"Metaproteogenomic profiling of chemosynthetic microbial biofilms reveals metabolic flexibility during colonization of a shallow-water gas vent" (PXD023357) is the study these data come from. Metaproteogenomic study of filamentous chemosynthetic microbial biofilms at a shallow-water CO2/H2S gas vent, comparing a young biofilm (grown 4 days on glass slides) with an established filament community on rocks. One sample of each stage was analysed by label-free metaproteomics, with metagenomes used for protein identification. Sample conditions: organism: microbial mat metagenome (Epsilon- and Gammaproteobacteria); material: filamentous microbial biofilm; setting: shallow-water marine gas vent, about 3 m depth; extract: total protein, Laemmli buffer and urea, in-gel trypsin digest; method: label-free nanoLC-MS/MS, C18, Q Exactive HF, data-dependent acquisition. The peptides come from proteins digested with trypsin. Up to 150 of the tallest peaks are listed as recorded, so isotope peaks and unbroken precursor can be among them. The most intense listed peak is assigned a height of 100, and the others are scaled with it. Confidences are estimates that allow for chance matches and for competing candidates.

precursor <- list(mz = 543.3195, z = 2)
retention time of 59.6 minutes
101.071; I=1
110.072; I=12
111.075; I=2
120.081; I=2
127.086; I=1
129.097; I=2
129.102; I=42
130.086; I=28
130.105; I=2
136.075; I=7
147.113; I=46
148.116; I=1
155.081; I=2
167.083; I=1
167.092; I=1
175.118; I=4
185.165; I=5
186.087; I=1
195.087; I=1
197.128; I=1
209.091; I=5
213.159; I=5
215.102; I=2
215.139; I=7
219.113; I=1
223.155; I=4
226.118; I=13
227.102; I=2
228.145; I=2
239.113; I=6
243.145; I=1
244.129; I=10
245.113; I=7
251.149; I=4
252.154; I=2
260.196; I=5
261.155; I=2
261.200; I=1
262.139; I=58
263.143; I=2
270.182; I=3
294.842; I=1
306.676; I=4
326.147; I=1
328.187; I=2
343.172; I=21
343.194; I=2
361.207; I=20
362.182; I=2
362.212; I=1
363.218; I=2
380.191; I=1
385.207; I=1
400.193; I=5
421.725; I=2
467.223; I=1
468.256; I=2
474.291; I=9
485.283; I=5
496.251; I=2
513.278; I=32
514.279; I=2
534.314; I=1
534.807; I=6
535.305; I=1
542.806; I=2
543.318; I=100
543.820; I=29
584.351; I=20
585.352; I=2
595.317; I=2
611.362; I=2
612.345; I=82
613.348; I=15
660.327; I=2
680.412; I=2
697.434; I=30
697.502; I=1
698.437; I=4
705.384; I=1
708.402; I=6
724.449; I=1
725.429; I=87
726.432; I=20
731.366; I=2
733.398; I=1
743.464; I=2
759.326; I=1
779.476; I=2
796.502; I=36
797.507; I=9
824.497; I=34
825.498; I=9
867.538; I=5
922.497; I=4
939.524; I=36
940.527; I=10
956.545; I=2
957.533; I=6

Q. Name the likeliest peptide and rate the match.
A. RADGIVLVN(+0.98)K
Certainty: 99%
Lower-ranked matches: n/a

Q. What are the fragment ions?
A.
y1-H2O 129.102
y1-NH3 130.086
y1-H2O 13C 130.105
y1 147.113
y1 13C 148.116
IV-CO internal 185.165
IV internal 213.159
VN(+0.98) internal 215.102
b2 228.145
y2-H2O 244.129
y2-NH3 245.113
y2 262.139
y2 13C 263.143
GIV internal 270.182
b6 2+ 306.676
b3-NH3 326.147
LVN(+0.98) internal 328.187
b3 343.172
y3-H2O 343.194
y3 361.207
y3 13C 362.212
b7 2+ 363.218
DGIV internal 385.207
b4 400.193
y4 474.291
a5 485.283
b5-NH3 496.251
b5 513.278
b5 13C 514.279
precursor-H2O 2+ 534.314
precursor-NH3 2+ 534.807
precursor-NH3 2+ 13C 535.305
precursor 2+ 543.318
precursor 2+ 13C 543.820
a6 584.351
a6 13C 585.352
b6-NH3 595.317
b6 612.345
b6 13C 613.348
a7 697.434
a7 13C 698.437
b7-NH3 708.402
b7 725.429
b7 13C 726.432
y7 743.464
a8 796.502
a8 13C 797.507
b8 824.497
b8 13C 825.498
b9-NH3 922.497
b9 939.524
b9 13C 940.527

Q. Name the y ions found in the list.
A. y1, y2, y3, y4 and y7.

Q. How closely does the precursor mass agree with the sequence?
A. The m/z should be 543.3193 in theory, so the error is +0.4 ppm.